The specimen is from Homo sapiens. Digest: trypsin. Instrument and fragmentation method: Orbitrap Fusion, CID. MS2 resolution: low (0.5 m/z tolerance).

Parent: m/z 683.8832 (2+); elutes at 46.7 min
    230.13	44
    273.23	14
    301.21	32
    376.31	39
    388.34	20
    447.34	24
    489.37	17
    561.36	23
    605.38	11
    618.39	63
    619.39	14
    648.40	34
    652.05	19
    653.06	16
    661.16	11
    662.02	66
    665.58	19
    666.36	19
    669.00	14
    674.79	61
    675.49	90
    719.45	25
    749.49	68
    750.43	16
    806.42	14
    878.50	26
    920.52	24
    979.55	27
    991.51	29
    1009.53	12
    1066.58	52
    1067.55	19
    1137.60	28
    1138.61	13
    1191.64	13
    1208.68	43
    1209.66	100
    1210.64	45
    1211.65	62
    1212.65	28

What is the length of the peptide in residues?
Residues: 9.

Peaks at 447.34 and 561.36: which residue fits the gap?
The residue mass of asparagine (N) is 114.04, which matches the gap of 114.02.

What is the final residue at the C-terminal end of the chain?
It is lysine (K).

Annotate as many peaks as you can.
y1+ +K(tmt)	376.31
y2+ +A	447.34
y3+ +N	561.36
y4+ +S	648.40
y5+ +T	749.49
y6+ +E	878.50
y7+ +T	979.55
y8+ +S	1066.58
b1+ +(tmt)-A	301.21
b2+ +S	388.34
b3+ +T	489.37
b4+ +E	618.39
b5+ +T	719.45
b6+ +S	806.42
b7+ +N	920.52
b8+ +A	991.51
a1+	273.23
parent-H2O++	674.79
b4+ M+1	619.39
y5+ M+1	750.43
y8+ M+1	1067.55

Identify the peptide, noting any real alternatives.
(tmt)-ASTETSNAK(tmt) - 0.99

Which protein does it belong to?
Biorientation of chromosomes in cell division protein 1-like 1 (BOD1L1, Q8NFC6), residues 220 to 228.

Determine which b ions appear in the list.
b1, b2, b3, b4, b5, b6, b7 and b8.